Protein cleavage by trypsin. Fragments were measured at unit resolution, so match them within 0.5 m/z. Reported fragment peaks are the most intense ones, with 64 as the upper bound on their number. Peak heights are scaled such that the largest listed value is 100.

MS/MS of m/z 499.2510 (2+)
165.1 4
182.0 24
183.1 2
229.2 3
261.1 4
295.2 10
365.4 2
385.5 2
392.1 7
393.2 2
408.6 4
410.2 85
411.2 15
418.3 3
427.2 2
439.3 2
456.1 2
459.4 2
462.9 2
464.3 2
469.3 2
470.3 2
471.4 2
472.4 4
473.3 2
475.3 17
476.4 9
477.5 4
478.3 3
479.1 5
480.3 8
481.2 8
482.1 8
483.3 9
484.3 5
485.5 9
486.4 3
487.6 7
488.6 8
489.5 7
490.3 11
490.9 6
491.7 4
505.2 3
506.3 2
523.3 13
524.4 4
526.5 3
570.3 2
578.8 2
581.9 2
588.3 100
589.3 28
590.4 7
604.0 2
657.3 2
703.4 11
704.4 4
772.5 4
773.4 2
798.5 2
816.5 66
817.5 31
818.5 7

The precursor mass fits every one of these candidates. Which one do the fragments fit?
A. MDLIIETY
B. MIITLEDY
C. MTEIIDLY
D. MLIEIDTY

Option C. Matched fragment ions of the b and y series: 3 for A, 3 for B, 8 for C and 3 for D.

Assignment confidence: confident, 98%
Marked peaks: 182.0 [y1], 295.2 [y2], 392.1 [y3-H2O], 393.2 [y3-H2O+i], 410.2 [y3], 411.2 [y3+i], 475.3 [b4], 490.3 [prec-H2O²⁺], 505.2 [y4-H2O], 523.3 [y4], 524.4 [y4+i], 588.3 [b5], 589.3 [b5+i], 703.4 [b6], 704.4 [b6+i], 798.5 [b7-H2O], 816.5 [b7], 817.5 [b7+i]